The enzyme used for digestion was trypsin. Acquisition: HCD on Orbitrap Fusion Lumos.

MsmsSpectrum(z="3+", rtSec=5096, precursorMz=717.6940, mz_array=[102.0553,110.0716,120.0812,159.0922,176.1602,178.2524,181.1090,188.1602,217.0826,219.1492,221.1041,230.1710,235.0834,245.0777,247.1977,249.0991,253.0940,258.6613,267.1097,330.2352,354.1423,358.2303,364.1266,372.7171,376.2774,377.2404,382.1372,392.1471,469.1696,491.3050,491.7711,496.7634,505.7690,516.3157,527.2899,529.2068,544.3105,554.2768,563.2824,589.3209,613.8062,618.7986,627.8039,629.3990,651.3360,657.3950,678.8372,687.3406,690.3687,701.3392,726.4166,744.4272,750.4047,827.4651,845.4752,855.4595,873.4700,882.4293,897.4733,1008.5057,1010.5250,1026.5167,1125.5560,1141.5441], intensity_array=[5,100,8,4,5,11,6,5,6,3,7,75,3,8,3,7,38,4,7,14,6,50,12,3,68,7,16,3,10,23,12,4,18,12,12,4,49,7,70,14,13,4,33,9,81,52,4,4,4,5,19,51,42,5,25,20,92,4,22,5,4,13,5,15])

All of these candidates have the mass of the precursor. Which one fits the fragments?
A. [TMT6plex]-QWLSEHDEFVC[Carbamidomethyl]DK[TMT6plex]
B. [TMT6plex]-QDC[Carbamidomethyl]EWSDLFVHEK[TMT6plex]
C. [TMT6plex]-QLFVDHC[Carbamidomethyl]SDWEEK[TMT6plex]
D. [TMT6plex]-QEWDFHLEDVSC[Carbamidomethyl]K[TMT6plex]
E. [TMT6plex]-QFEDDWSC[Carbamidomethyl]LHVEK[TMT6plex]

The peptide is [TMT6plex]-QWLSEHDEFVC[Carbamidomethyl]DK[TMT6plex] (A).

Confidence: firm
Peaks accounted for:
m/z 376.2774: y1 +K[TMT6plex]
m/z 491.3050: y2 +D
m/z 651.3360: y3 +C[Carbamidomethyl]
m/z 750.4047: y4 +V
m/z 897.4733: y5 +F
m/z 1026.5167: y6 +E
m/z 1141.5441: y7 +D
m/z 358.2303: b1 +[TMT6plex]-Q
m/z 544.3105: b2 +W
m/z 657.3950: b3 +L
m/z 744.4272: b4 +S
m/z 873.4700: b5 +E
m/z 1010.5250: b6 +H
m/z 505.7690: b6^2
m/z 1125.5560: b7 +D
m/z 563.2824: b7^2
m/z 627.8039: b8^2 +E
m/z 701.3392: b9^2 +F
m/z 1008.5057: y6-H2O
m/z 726.4166: b4-H2O
m/z 855.4595: b5-H2O
m/z 496.7634: b6-H2O^2
m/z 554.2768: b7-H2O^2
m/z 618.7986: b8-H2O^2
m/z 330.2352: a1
m/z 516.3157: a2
m/z 629.3990: a3
m/z 845.4752: a5
m/z 217.0826: int(SE)
m/z 245.0777: int(DE)
m/z 249.0991: int(EH-H2O)
m/z 253.0940: int(HD)
m/z 267.1097: int(EH)
m/z 354.1423: int(SEH)
m/z 364.1266: int(EHD-H2O)
m/z 382.1372: int(EHD)
m/z 392.1471: int(DEF)
m/z 469.1696: int(SEHD)
m/z 529.2068: int(HDEF)
m/z 102.0553: immonium E
m/z 110.0716: immonium H
m/z 120.0812: immonium F
m/z 159.0922: immonium W
m/z 230.1710: intact tag